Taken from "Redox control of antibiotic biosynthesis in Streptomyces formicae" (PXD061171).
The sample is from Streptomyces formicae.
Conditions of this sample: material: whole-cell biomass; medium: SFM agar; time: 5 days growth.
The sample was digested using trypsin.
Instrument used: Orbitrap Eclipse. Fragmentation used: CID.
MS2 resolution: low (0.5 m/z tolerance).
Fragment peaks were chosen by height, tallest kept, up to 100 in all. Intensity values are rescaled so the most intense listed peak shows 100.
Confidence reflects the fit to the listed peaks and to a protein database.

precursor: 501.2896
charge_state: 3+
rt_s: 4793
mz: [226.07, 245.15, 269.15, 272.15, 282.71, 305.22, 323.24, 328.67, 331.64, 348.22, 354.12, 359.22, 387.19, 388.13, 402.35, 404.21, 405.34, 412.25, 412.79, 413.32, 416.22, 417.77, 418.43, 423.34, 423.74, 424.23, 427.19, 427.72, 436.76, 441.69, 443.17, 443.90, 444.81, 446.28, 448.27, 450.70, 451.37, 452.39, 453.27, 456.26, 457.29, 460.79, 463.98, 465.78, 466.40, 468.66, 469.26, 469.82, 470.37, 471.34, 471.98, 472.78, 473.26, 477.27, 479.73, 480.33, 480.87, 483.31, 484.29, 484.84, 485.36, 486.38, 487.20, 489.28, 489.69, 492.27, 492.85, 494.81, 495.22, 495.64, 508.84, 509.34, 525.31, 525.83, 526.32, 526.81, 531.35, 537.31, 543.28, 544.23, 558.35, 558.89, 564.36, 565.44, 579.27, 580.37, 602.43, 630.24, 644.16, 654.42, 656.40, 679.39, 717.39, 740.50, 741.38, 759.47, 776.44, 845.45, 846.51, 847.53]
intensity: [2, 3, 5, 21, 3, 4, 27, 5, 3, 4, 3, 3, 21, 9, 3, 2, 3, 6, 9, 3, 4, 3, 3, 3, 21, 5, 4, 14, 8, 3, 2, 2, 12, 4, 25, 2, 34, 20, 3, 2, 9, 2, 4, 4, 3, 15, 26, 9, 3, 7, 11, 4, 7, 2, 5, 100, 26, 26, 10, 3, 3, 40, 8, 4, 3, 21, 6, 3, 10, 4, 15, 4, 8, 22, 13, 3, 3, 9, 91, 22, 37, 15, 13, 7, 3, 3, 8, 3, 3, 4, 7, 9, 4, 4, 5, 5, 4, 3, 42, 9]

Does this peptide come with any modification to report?
Yes, as follows: a TMTpro tag on the N-terminus.

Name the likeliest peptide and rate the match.
(tmtpro)-LLADELGVDPR
Posterior probability: 99%

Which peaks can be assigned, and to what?
y_2+ = 272.15; y_3+ = 387.19; b_5++ = 423.74; y_4-NH3+ = 469.26; b_6++ = 480.33; y_9++ or y_4+ = 486.38; b_7++ = 508.84; b_2+ = 531.35; y_5+ = 543.28; y_5+ iso1 = 544.23; b_8++ = 558.35; b_3+ = 602.43; y_6+ = 656.40; b_4+ = 717.39; b_5+ = 846.51; b_5+ iso1 = 847.53